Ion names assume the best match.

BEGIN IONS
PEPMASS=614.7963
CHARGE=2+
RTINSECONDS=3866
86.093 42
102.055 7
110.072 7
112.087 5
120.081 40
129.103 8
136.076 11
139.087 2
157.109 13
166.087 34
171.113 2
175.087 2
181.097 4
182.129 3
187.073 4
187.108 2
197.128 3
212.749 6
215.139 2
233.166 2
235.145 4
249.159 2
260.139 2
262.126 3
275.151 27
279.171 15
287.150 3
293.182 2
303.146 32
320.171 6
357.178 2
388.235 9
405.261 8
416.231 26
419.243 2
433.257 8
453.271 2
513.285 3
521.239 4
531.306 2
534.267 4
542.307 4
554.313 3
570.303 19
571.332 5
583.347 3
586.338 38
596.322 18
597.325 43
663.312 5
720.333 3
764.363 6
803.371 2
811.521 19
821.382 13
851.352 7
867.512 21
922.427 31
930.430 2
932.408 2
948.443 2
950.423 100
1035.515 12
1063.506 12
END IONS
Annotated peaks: y1 at 166.087, y2 at 279.171, b3 at 419.243, b4 at 534.267, b5 at 663.312, b6 at 764.363, b7 at 821.382, b8 at 950.423, b9 at 1063.506, y8-H2O at 948.443, b7-H2O at 803.371, b8-H2O at 932.408, a2 at 235.145, a8 at 922.427, a9 at 1035.515, immonium E at 102.055, immonium R-NH3 at 112.087, immonium F at 120.081, immonium Y at 136.076
Ranked matches: {"VYRDETGELF": "99%"}
Modified residues: none
Calculated mass: 1227.5772 Da
Matched intensity: 42%
Bonds covered: 7 of 9
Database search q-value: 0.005
Protein's organism: Homo sapiens

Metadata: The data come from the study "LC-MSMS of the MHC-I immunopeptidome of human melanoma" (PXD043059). Sample origin: Homo sapiens. Conditions of this sample: extract: MHC class I immunoprecipitated peptides. The peptides were measured without protease digestion. The instrument in this experiment was orbitrap.